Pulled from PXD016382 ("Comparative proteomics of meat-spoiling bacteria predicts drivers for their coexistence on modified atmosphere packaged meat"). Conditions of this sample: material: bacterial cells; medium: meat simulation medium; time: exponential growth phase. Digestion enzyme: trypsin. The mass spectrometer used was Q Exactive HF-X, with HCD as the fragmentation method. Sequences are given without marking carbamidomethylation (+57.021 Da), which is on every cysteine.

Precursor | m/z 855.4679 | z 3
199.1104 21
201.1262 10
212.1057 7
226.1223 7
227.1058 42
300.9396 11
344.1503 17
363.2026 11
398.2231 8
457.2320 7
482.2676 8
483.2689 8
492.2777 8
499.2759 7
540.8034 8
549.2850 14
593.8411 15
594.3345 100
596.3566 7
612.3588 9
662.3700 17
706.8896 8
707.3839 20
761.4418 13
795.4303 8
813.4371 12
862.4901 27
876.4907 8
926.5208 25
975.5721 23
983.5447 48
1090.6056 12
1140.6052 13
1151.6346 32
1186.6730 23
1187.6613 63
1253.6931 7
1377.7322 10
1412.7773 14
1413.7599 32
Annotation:
- y3 +STR, 363.2026
- y4 +W, 549.2850
- y5 +L, 662.3700
- y6 +V, 761.4418
- y7 +T, 862.4901
- y8 +L, 975.5721
- y9 +N[Deamidated], 1090.6056
- y10 +P, 1187.6613
- y10^2, 594.3345
- y12 +PE, 1413.7599
- y12^2, 707.3839
- y16^2, 876.4907
- b3 +FLH, 398.2231
- b4 +T, 499.2759
- b5 +L, 612.3588
- b7 +SN, 813.4371
- b8 +L, 926.5208
- b9 +G, 983.5447
- b9^2, 492.2777
- b10^2 +P, 540.8034
- b11 +A, 1151.6346
- b13 +PE, 1377.7322
- b7-H2O, 795.4303
- b9-H2O^2, 483.2689
- internal PE-CO, 199.1104
- internal LS, 201.1262
- internal GPA, 226.1223
- internal PE, 227.1058
Candidate sequences:
- FLHTLSNLGPAPEPN[Deamidated]LTVLWSTR - 99%
Formula: C118H182N30O34
Mass error: +15.0 ppm
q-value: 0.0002
Precursor neutral mass: 2563.382 Da